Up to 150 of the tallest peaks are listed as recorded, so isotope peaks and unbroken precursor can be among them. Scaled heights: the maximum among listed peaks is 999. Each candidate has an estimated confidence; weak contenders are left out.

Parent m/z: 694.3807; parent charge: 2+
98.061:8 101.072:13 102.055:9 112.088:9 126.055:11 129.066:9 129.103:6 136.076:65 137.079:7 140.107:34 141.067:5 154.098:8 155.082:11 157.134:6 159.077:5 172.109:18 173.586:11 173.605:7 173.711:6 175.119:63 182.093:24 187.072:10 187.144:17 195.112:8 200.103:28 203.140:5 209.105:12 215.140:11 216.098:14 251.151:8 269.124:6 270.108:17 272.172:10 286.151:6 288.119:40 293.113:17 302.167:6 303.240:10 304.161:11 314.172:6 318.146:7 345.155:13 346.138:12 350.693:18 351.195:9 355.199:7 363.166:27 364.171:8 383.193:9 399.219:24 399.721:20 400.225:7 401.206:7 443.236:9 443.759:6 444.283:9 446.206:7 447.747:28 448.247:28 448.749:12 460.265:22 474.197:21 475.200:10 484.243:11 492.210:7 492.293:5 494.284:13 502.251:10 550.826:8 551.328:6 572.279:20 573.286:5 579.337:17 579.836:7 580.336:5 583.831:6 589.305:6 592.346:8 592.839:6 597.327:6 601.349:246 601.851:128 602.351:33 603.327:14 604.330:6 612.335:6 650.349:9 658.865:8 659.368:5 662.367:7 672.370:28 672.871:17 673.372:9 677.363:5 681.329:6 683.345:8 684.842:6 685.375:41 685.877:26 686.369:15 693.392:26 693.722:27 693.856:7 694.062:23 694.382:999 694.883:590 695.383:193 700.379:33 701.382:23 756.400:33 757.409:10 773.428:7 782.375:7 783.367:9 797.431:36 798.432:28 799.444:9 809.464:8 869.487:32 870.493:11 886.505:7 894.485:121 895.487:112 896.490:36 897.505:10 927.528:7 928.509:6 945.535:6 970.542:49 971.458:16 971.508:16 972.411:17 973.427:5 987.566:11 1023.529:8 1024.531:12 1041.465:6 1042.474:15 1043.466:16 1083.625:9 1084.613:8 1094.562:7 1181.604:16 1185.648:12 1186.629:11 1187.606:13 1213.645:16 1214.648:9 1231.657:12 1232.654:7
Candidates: {"ADTLTLK[+56.0262]ERER": "90%"}
PTMs: propionylation on K7
Chemical formula: C58H102N18O21
Error: +0.1 ppm
Share of listed intensity explained: 65%
Backbone bonds with an ion: 10 of 10
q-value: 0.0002
Protein's organism: Homo sapiens
Identified fragments: imm(E) at 102.06, imm(R-NH3) at 112.09, a2 at 159.08, y1 at 175.12, b2 at 187.07, TL-CO internal at 187.14, TL internal at 215.14, b3-H2O at 270.11, y2-H2O at 286.15, b3 at 288.12, y2 at 304.16, K[+56.0262]E internal at 314.17, b4-H2O at 383.19, b4 at 401.21, y3-NH3 at 443.24, y6 2+ at 443.76, y3 at 460.27, b5-H2O at 484.24, y7 2+ at 494.28, b5 at 502.25, y8 2+ at 550.83, y8 2+ isotope at 551.33, y4-NH3 at 572.28, y4-NH3 isotope at 573.29, y4 at 589.31, y9-H2O 2+ at 592.35, y9-NH3 2+ at 592.84, b6-H2O at 597.33, y9 2+ at 601.35, y9 2+ isotope at 601.85, y9 2+ 2nd isotope at 602.35, y10-NH3 2+ at 650.35, y10 2+ at 658.87, y10 2+ isotope at 659.37, p-H2O 2+ at 685.38, p-H2O 2+ isotope at 685.88, p 2+ at 694.38, p 2+ isotope at 694.88, p 2+ 2nd isotope at 695.38, y5-NH3 at 756.40, y5-NH3 isotope at 757.41, y5 at 773.43, y6-NH3 at 869.49, y6-NH3 isotope at 870.49, y6 at 886.51, y7-NH3 at 970.54, y7 at 987.57, y8-NH3 at 1083.63, a10 at 1185.65, b10 at 1213.65, b10 isotope at 1214.65

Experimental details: Source organism: Homo sapiens. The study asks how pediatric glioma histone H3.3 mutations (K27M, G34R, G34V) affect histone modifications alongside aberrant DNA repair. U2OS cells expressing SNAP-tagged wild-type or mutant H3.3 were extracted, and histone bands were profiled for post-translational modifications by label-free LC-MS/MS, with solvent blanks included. Recorded for this sample: strain: U2OS; material: cells (histone gel bands from total extract). The protein sample was treated with trypsin for digestion. The spectra come from Q Exactive HF, and fragmentation was by HCD.